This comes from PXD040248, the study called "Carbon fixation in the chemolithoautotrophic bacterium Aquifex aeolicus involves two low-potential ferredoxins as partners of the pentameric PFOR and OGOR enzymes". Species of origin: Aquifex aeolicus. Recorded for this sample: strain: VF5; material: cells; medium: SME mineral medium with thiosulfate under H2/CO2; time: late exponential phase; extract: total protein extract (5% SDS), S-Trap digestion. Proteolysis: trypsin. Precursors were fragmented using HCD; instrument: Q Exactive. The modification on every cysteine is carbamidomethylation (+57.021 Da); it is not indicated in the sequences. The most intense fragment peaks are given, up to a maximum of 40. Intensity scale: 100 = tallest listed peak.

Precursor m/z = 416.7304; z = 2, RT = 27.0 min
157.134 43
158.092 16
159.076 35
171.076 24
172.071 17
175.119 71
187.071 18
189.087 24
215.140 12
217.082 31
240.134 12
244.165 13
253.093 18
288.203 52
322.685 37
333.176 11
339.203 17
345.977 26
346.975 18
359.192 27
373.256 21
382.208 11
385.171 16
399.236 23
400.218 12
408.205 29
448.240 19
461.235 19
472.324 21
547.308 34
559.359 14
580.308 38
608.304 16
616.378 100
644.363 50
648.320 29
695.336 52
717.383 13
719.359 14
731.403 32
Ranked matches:
1. TDGSVVVR, 99%
Mods: none; Elemental formula: C34H61N11O13; Theoretical neutral mass: 831.4450 Da; Precursor mass error: +1.5 ppm; Species: Aquifex aeolicus; Termini: one end was not made by the enzyme
Ion assignments:
  158.092 y1-NH3
  175.119 y1
  189.087 a2
  217.082 b2
  373.256 y3
  472.324 y4
  559.359 y5
  616.378 y6
  731.403 y7